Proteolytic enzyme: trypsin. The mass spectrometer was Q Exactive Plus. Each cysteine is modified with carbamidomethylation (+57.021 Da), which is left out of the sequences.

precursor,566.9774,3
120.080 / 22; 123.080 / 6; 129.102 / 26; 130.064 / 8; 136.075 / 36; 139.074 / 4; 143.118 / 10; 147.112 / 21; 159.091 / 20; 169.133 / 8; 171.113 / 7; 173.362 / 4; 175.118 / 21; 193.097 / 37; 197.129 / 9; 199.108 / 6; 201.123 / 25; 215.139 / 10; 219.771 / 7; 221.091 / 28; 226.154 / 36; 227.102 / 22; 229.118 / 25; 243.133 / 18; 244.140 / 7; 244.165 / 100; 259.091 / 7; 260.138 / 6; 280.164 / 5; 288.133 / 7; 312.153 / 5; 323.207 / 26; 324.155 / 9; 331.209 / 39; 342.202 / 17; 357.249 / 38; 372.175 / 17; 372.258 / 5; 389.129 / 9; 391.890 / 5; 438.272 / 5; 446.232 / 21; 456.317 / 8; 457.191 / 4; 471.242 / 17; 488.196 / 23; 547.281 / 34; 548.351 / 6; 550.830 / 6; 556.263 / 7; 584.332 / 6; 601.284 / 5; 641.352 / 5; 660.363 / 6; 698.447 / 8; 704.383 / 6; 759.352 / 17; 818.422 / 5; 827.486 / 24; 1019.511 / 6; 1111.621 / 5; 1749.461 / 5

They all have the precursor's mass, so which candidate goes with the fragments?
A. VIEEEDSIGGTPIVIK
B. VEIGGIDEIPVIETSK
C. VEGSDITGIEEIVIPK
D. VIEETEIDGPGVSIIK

C (VEGSDITGIEEIVIPK).

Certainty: 99%
Ion assignments: 244.165 y2, 357.249 y3, 226.154 y2-H2O, 129.102 y1-H2O, 229.118 b2, 201.123 a2, 827.486 y7, 488.196 b5, 147.112 y1, 759.352 b8, 471.242 int. EEIV, 372.175 int. IEE, 342.202 int. EIV, 389.129 int. EGSD, 698.447 y6, 456.317 y4, 601.284 b6